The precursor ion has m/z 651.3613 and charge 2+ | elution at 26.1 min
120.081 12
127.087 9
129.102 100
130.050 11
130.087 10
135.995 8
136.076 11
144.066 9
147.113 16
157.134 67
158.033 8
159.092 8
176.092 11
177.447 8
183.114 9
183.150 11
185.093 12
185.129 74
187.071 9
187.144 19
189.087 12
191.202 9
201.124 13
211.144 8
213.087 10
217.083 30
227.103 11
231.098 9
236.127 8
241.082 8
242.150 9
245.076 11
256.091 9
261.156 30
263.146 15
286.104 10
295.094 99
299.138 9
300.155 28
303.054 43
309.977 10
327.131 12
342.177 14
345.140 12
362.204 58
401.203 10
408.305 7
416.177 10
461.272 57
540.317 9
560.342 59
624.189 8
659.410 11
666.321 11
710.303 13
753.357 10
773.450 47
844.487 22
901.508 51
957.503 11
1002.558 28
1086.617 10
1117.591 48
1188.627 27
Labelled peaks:
- 147.11: y1
- 261.16: y3
- 362.20: y4
- 461.27: y5
- 560.34: y6
- 659.41: y7
- 773.45: y8
- 844.49: y9
- 901.51: y10
- 1002.56: y11
- 1117.59: y12
- 1188.63: y13
- 185.13: b2
- 300.16: b3
- 401.20: b4
- 129.10: y1-18
- 130.09: y1-17
- 157.13: a2
- 183.11: int. VT-18
- 187.07: int. AD
- 189.09: int. DT-28
- 201.12: int. VT
- 217.08: int. DT
- 342.18: int. GANV
- 345.14: int. ADTG
Interpretation: IADTGANVVVTGGK [99%]
PTMs: none
Monoisotopic mass: 1300.6987 Da
Error: +7.2 ppm
Share of listed intensity explained: 62%
Backbone bonds with an ion: 12 of 13
Protein match: T-complex protein 1 subunit theta (CCT8, P50990)
Location: 283-296
Measured neutral mass: 1300.708 Da
Termini: one end was not made by the enzyme
Order not fixed by the main ion series: none

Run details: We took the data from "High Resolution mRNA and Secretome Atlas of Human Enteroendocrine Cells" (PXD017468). Sample: Homo sapiens. Recorded for this sample: material: organoid conditioned medium; treatment: forskolin; dose: 10 µM; time: 24 h secretion after 5 days differentiation; extract: 10 kDa filtrate, endogenous peptides. Proteins were cut into peptides with trypsin. Acquisition details: instrument Q Exactive HF, fragmentation HCD.